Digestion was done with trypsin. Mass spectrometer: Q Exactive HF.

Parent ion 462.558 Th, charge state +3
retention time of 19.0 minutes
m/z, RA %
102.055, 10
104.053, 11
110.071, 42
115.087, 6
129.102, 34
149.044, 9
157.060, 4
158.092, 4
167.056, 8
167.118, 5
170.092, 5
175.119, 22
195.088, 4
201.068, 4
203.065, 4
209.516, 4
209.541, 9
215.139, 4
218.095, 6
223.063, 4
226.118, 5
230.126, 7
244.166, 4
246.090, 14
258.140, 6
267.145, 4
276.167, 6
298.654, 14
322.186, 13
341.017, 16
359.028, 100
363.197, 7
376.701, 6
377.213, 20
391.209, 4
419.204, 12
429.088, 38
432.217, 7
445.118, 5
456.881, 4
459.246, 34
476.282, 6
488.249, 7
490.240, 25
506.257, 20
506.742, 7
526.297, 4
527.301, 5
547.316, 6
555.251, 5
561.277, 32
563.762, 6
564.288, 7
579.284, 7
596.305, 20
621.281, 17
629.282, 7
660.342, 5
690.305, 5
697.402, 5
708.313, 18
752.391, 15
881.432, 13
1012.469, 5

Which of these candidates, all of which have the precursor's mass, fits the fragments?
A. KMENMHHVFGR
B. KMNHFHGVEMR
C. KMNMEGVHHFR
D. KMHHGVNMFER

C, namely KMNMEGVHHFR.

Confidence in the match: secure, 99%
Fragment assignments: {"imm. E": 102.055, "imm. M": 104.053, "imm. H": 110.071, "y1-NH3": 158.092, "y1": 175.119, "y3²⁺": 230.126, "y4²⁺": 298.654, "y2": 322.186, "y6²⁺": 376.701, "y7-H2O²⁺": 432.217, "p-NH3³⁺": 456.881, "y3": 459.246, "y8²⁺": 506.742, "y9-NH3²⁺": 555.251, "y9²⁺": 563.762, "y4-NH3": 579.284, "y4": 596.305, "y10²⁺": 629.282, "y6": 752.391, "y7": 881.432, "y8": 1012.469}